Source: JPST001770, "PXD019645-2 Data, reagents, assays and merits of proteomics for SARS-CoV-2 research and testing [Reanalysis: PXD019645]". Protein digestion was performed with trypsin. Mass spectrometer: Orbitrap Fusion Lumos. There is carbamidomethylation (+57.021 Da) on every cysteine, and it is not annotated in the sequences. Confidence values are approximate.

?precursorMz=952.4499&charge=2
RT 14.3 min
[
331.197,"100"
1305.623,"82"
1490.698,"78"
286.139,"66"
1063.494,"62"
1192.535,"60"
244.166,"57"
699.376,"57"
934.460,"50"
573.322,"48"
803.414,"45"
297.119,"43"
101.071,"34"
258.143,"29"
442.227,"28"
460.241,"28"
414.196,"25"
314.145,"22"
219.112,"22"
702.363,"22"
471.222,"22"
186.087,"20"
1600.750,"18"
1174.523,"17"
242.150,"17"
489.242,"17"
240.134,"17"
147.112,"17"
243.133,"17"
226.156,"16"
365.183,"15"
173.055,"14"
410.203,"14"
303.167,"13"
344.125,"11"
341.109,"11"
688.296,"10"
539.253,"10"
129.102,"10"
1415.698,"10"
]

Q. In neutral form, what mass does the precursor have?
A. 1902.885 Da, where the mass equals 2 times (m/z − 1.00728).

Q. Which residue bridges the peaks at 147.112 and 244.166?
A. With a residue mass of 97.053, proline (P) matches the gap of 97.054.

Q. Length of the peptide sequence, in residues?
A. Number of residues: 17.

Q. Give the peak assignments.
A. 147.112 y1 +K, 244.166 y2 +P, 331.197 y3 +S, 460.241 y4 +E, 573.322 y5 +L, 702.363 y6 +E, 803.414 y7 +T, 934.460 y8 +M, 1063.494 y9 +E, 1192.535 y10 +E, 1305.623 y11 +L, 1490.698 y13 +GQ, 173.055 b2 +DG, 286.139 b3 +L, 414.196 b4 +Q, 471.222 b5 +G, 129.102 y1-18, 226.156 y2-18, 442.227 y4-18, 1174.523 y10-18, 1600.750 y14-18, 258.143 a3, 186.087 int QG, 242.150 int LQ, 243.133 int LE, 314.145 int QGQ, 101.071 immonium Q

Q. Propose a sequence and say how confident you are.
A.
1. DGLQGQLEEMTELESPK, probability 99%

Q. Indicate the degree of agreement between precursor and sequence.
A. Calculated m/z 952.4513 implies an error of -1.5 ppm.

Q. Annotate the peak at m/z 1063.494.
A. The ion observed at m/z 1063.494 is y9. It represents the last 9 residues (EMTELESPK), charge 1+.